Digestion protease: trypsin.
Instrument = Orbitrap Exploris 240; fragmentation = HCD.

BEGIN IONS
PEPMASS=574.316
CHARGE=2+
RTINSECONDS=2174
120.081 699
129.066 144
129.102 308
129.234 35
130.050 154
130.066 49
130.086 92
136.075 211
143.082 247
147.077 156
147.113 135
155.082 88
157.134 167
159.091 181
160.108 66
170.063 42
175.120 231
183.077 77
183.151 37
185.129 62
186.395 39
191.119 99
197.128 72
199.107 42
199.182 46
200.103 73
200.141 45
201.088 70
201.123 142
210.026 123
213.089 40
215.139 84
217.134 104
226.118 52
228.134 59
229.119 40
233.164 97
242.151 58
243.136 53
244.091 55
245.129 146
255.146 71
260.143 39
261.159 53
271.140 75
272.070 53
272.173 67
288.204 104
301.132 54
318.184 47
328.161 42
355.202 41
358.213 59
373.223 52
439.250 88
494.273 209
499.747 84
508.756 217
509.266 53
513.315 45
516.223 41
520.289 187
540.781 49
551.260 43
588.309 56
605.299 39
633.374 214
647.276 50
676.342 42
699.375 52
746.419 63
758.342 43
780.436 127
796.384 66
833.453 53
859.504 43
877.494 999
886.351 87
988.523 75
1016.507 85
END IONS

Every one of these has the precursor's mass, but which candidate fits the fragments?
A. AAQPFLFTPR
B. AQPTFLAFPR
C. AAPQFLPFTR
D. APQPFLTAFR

The answer is A. b and y ions matched: 10 for A, 3 for B, 5 for C and 2 for D.

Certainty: near certain
Fragment assignments: 877.494 y7, 120.081 immonium F, 143.082 b2, 175.120 y1, 633.374 y5, 494.273 y8-H2O^2+, 520.289 y4, 780.436 y6, 439.250 y7^2+, 988.523 y8-NH3, 271.140 b3, 255.146 y2-NH3, 272.173 y2, 358.213 int. PFL, 373.223 y3